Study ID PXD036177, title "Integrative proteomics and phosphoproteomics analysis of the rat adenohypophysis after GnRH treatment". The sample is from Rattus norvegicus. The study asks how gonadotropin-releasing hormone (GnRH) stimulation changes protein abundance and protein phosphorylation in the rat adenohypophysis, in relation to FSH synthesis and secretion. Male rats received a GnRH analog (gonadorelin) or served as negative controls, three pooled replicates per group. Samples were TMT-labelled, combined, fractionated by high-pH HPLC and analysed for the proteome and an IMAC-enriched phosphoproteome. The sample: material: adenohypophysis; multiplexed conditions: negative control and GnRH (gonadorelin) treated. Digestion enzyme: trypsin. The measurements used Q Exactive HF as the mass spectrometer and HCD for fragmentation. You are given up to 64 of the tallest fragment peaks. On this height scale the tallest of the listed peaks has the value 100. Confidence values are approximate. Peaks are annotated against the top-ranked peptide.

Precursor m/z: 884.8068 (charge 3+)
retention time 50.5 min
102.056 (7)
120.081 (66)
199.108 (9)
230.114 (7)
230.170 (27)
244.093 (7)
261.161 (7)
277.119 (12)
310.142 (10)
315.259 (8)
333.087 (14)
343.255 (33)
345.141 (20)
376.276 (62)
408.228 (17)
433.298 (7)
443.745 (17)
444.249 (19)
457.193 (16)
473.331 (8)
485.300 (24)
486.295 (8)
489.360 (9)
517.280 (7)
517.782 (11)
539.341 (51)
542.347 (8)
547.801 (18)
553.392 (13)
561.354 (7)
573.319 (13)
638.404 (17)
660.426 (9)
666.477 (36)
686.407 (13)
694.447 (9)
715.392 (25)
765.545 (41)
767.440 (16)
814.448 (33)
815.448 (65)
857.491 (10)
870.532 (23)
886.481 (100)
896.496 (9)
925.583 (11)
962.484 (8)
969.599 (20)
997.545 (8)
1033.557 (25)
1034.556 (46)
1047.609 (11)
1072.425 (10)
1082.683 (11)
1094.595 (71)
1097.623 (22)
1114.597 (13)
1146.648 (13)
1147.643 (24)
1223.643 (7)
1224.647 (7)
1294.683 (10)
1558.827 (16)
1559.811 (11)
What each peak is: {"102.056": "imm E", "120.081": "imm F", "230.170": "cleaved tag", "315.259": "a1", "333.087": "internal C[Carbamidomethyl]GD", "343.255": "b1", "376.276": "y1", "457.193": "internal EPTE", "539.341": "y2", "547.801": "y7++", "553.392": "b3", "638.404": "y3", "666.477": "b4", "765.545": "b5", "896.496": "y5", "925.583": "b6", "997.545": "y6", "1094.595": "y7", "1097.623": "b8", "1223.643": "y8", "1224.647": "y8 13C", "1294.683": "y9", "1558.827": "b12"}
Peptide call: [TMT6plex]-IPLIVC[Carbamidomethyl]GDFNAEPTEEVYK[TMT6plex]
Confidence: confident
Modifications: a TMT 6/10/11-plex tag on the N-terminus, carbamidomethylation on C6 and a TMT 6/10/11-plex tag on K19 | Chemical formula: C115[13C]8H192N24[15N]2O36S | Bonds covered: 14 of 18 | Protein: Nocturnin (Noct, Q9ET55) | Residues: 314-332 | Protein's organism: Rattus norvegicus | Measured neutral mass: 2651.399 Da